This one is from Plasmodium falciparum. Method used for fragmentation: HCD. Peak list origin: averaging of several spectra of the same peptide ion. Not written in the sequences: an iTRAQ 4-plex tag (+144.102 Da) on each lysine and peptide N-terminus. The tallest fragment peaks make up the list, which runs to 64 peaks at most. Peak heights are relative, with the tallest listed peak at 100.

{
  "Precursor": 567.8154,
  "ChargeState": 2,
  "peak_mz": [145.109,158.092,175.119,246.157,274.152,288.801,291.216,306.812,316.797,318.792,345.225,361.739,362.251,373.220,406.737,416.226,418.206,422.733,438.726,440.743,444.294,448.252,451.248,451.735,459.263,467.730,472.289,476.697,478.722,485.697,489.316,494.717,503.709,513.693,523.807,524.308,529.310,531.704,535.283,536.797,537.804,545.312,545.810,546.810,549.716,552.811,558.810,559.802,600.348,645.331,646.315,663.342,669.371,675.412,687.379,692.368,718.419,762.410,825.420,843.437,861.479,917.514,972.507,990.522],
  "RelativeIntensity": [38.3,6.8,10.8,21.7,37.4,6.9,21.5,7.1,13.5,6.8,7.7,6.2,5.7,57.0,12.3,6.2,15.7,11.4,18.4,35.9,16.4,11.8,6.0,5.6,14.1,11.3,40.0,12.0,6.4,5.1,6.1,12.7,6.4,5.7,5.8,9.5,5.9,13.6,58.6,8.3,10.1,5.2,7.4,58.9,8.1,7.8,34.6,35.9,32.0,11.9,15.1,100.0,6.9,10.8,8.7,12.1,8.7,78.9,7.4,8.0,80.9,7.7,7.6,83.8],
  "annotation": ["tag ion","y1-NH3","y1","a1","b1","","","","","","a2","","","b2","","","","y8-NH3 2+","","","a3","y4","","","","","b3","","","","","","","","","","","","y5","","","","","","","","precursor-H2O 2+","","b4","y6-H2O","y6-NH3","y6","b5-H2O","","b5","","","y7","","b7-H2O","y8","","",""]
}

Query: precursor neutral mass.
1133.616 Da; that is (m/z − 1.00728) times 2.

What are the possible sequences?
EVVQSSSVR
ID confidence: 99%